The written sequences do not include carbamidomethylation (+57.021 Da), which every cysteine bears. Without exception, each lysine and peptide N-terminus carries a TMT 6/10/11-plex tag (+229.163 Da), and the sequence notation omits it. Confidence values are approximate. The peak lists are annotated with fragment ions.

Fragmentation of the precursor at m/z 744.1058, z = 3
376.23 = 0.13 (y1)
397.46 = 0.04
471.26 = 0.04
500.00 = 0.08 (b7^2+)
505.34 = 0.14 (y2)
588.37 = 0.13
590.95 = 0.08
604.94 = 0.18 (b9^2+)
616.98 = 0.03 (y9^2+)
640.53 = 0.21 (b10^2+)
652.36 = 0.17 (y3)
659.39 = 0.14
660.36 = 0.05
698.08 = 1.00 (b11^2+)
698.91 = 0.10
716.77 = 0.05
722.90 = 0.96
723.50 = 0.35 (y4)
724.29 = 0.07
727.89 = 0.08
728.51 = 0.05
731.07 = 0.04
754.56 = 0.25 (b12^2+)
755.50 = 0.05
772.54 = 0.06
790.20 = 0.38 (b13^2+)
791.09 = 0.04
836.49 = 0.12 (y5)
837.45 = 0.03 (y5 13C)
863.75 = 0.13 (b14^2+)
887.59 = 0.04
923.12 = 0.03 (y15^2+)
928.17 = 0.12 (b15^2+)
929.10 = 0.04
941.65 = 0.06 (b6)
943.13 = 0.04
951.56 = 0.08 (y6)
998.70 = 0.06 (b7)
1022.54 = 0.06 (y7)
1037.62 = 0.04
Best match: RPVVLFGPIADIAM[Oxidation]EK
Confidence: confident
Modifications: oxidation on M14
Calculated mass: 2229.2961 Da
Mass error: -0.2 ppm
Bonds covered: 10 of 15
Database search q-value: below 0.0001
Residues whose order the peaks leave open: P2-F6, P8-I9

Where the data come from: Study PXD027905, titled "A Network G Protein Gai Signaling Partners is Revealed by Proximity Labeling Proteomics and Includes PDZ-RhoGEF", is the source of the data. The material is from Homo sapiens. The proteins were cleaved with trypsin. The fragmentation method was CID, and the measurements were made on Orbitrap Fusion. Fragments were measured at unit resolution, so match them within 0.5 m/z.